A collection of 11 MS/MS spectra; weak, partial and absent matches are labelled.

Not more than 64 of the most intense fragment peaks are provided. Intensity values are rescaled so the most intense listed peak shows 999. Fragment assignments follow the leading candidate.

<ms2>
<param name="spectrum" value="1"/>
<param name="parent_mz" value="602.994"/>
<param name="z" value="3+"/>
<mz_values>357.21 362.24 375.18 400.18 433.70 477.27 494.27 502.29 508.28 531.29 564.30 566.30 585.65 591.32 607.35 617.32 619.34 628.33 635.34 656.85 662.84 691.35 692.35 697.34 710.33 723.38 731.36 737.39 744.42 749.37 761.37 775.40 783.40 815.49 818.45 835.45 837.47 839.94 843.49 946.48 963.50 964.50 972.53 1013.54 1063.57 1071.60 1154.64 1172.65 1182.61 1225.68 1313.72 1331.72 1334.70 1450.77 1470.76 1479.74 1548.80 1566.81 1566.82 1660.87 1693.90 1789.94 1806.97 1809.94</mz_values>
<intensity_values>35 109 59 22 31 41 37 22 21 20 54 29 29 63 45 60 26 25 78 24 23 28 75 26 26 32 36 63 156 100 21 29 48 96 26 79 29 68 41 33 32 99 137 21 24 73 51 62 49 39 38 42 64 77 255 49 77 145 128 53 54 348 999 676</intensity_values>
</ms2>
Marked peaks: 362.24 y3, 477.27 y4, 564.30 y5, 635.34 y6, 835.45 y8, 964.50 y9, 1063.57 y10, 1313.72 y12, 1450.77 y13, 783.40 y14^2, 839.94 y15^2, 357.21 b3, 494.27 b4, 607.35 b5, 744.42 b6, 843.49 b7, 972.53 b8, 1071.60 b9, 1172.65 b10, 723.38 b13^2, 1660.87 b15, 946.48 y9-18, 1182.61 y11-18, 1154.64 b10-18, 1225.68 b11-18, 656.85 b12-18^2, 815.49 a7, 1806.97 prec
Rank 1: KLDHLHVEVTASN[Deamidated]SKK
Probability correct: 99%
PTMs: deamidation on N13; Precursor neutral mass: 1805.960 Da

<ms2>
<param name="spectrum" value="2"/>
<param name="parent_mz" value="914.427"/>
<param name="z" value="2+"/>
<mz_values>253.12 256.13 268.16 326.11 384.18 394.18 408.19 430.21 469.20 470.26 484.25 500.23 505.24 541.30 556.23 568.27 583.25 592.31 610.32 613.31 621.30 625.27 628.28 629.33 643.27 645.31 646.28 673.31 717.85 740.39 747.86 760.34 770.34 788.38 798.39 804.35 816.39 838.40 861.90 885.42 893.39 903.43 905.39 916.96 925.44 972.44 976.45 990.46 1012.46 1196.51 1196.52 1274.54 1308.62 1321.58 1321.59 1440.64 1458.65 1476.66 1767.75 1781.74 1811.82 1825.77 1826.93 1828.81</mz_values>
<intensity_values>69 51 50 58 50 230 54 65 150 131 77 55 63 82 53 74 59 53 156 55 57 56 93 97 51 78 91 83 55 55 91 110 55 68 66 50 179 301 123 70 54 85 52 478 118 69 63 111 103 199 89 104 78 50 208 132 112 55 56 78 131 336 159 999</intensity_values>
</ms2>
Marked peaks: 253.12 y2, 838.40 y9, 925.44 y10, 1012.46 y11, 470.26 b5, 541.30 b6, 816.39 b9, 903.43 b10, 990.46 b11, 1476.66 b17, 256.13 b3-18, 610.32 b7-18, 798.39 b9-18, 885.42 b10-18, 972.44 b11-18, 1458.65 b17-18
Rank 1: VSSPVASGMSSPSGGSTVSF
Probability correct: 90%
PTMs: none; Precursor neutral mass: 1826.839 Da; Specificity: one end was not made by the enzyme

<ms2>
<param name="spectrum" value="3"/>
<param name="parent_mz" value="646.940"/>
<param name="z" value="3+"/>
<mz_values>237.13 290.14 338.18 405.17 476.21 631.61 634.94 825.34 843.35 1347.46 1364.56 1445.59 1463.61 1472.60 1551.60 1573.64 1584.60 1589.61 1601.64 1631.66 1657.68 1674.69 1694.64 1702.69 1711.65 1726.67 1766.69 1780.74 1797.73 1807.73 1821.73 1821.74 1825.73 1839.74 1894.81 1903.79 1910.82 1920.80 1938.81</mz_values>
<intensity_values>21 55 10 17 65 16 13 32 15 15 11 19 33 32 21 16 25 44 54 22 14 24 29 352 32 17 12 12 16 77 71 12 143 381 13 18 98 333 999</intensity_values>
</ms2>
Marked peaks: 1938.81 prec
Rank 1: C[Carbamidomethyl]EYC[Carbamidomethyl]DSGYRMTQRGR
Probability correct: 35%
Precursor neutral mass: 1937.798 Da

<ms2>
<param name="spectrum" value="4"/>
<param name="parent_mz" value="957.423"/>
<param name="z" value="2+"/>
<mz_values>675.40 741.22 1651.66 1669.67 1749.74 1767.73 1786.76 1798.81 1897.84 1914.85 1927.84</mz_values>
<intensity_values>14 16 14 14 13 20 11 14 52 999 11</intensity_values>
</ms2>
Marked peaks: 675.40 y6, 1798.81 y15, 741.22 b6, 1767.73 b15, 1651.66 b14-17, 1749.74 b15-18
Rank 1: DTEEEDFHVDQVTTVK plus a sodium ion in place of a proton (+21.982 Da), site not determined
Probability correct: 40%
Precursor neutral mass: 1912.831 Da

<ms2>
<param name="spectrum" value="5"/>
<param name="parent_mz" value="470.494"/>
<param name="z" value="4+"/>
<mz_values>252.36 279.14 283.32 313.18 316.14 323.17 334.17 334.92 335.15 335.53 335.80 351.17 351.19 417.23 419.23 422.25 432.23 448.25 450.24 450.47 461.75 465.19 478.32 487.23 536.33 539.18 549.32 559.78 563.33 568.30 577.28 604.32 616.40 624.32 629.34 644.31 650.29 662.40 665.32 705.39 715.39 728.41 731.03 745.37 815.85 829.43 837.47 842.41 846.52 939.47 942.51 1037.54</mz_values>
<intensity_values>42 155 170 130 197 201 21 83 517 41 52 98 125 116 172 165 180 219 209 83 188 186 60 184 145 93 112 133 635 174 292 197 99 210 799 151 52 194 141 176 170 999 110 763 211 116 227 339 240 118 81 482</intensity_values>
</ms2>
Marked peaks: 335.15 y2, 577.28 y4, 745.37 y6, 842.41 y7, 939.47 y8, 665.32 b5, 1037.54 b8, 316.14 y5-17^2
Rank 1: PLWHMFKPPPALEC[Carbamidomethyl]R
Probability correct: 85%
PTMs: carbamidomethylation on C14; Precursor neutral mass: 1877.947 Da

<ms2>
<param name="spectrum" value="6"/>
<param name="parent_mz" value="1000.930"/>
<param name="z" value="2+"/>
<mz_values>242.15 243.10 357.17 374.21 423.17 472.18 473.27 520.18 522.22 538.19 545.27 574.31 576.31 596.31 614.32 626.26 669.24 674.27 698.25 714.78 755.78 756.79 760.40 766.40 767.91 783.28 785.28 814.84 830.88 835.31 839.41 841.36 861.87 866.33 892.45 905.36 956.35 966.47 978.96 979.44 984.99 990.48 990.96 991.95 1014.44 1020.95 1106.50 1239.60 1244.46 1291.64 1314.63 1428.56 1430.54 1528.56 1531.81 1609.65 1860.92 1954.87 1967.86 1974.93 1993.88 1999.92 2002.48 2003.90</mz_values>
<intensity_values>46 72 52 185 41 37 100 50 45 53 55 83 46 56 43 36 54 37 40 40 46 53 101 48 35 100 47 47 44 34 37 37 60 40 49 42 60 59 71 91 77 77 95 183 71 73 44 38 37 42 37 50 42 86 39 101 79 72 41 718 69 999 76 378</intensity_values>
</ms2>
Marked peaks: 374.21 y3, 473.27 y4, 574.31 y5, 760.40 y6, 423.17 b3, 669.24 b5, 783.28 b6, 1528.56 b13, 357.17 y3-17, 1314.63 y12-18, 520.18 b4-18, 866.33 b7-18, 1609.65 b14-18
Rank 1: VYC[Carbamidomethyl]DMNTENGGWTVIQN
Probability correct: 90%
PTMs: carbamidomethylation on C3; Precursor neutral mass: 1999.845 Da; Specificity: one end was not made by the enzyme

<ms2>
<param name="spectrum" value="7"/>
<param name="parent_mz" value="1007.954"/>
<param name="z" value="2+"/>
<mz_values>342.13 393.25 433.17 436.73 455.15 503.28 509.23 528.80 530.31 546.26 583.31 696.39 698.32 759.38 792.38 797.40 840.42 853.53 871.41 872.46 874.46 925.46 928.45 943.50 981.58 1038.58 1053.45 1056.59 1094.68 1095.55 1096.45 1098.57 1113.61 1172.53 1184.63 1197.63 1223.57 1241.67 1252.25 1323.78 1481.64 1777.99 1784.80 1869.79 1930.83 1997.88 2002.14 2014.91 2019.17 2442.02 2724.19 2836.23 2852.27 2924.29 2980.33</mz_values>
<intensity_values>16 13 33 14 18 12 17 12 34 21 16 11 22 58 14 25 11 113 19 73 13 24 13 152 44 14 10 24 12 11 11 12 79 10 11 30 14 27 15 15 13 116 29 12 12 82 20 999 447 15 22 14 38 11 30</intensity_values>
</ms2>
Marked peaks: 503.28 y4, 1784.80 y15, 455.15 b4, 1053.45 b9, 2014.91 prec
Rank 1: MVSDINNAWGC[Carbamidomethyl]LEQVEK plus a sodium ion in place of a proton (+21.982 Da), site not determined
Probability correct: 40%
Precursor neutral mass: 2013.893 Da

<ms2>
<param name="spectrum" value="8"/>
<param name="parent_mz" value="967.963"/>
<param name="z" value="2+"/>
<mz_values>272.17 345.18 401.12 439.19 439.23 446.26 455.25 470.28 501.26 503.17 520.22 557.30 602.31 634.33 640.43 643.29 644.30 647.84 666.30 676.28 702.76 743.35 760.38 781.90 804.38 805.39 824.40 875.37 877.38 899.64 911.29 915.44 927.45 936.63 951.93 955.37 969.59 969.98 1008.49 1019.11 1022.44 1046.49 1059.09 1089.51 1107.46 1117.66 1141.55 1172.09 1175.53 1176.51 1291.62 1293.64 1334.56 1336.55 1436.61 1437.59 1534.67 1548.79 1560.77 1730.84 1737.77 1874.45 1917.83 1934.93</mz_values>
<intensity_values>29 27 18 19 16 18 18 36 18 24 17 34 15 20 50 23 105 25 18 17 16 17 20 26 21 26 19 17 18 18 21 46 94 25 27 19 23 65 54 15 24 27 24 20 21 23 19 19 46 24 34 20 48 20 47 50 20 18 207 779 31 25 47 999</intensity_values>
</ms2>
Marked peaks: no ion series assigned
Rank 1: unidentified
Precursor neutral mass: 1933.911 Da

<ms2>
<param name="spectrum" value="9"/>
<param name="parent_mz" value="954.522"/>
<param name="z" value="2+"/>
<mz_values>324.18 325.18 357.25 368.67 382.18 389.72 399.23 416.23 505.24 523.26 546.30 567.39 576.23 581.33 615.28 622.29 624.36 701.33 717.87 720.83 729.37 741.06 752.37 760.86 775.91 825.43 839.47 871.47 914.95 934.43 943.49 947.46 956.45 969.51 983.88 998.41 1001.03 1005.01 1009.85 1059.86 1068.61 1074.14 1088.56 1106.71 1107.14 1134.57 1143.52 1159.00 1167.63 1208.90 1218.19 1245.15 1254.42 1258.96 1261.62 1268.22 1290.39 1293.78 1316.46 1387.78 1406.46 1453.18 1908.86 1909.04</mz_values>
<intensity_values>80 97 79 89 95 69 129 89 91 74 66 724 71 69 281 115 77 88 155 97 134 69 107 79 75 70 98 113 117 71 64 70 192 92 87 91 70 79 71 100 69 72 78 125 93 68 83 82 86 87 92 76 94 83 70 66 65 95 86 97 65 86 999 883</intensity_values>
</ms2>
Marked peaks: 357.25 y3, 567.39 y5, 1293.78 y12, 615.28 b5, 969.51 b8
Rank 1: IGEWELIQESGVPLKPL
Probability correct: 30%
Precursor neutral mass: 1907.029 Da

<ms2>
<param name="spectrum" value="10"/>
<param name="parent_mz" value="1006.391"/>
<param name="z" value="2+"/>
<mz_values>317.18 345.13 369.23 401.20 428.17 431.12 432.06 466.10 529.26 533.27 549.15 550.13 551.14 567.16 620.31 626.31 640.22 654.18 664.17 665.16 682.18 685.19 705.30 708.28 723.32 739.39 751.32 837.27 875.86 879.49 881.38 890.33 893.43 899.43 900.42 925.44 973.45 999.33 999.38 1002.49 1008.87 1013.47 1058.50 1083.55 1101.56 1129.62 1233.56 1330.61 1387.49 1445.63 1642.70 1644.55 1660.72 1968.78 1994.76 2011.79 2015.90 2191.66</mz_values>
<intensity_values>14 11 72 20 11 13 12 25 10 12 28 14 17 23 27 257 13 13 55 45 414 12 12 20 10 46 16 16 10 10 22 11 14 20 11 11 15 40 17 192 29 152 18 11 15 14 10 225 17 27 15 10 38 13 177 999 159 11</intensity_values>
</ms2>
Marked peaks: 369.23 y3, 529.26 y4, 626.31 y5, 739.39 y6, 899.43 y7, 1013.47 y8, 1233.56 y10, 1330.61 y11, 1445.63 y12, 723.32 y12^2, 1660.72 y14, 466.10 b3, 567.16 b4, 682.18 b5, 999.33 b8, 1642.70 y14-18, 549.15 b4-18, 550.13 b4-17, 664.17 b5-18, 665.16 b5-17, 2011.79 prec, 705.30 int(PGYNC[Carbamidomethyl]L)
Rank 1: C[Cysteinyl]ENTDPGYNC[Carbamidomethyl]LPC[Carbamidomethyl]PPR
Probability correct: 85%
PTMs: cysteinylation on C1, carbamidomethylation on C10 and carbamidomethylation on C13; Precursor neutral mass: 2010.767 Da

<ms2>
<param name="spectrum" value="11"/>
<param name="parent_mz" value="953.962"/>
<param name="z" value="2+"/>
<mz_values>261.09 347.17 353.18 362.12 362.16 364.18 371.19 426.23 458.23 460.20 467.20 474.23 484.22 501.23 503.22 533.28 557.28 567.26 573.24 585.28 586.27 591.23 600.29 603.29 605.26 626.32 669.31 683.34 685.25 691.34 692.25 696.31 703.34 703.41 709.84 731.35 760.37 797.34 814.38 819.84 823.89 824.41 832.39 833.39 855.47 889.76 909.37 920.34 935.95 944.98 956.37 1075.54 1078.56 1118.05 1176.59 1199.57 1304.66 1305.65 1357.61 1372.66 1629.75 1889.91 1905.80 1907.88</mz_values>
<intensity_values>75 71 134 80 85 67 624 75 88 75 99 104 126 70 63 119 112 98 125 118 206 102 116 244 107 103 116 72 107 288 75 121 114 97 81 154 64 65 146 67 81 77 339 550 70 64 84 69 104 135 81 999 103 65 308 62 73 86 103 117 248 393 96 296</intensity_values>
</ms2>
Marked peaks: no ion series assigned
Rank 1: none found
Precursor neutral mass: 1905.909 Da

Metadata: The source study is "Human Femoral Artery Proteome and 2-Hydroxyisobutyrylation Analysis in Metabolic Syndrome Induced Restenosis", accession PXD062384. Organism: Homo sapiens. Protein cleavage by trypsin. What were the spectra measured on? timsTOF Pro. Fragments with a clear isotope pattern were recalculated as singly charged ions.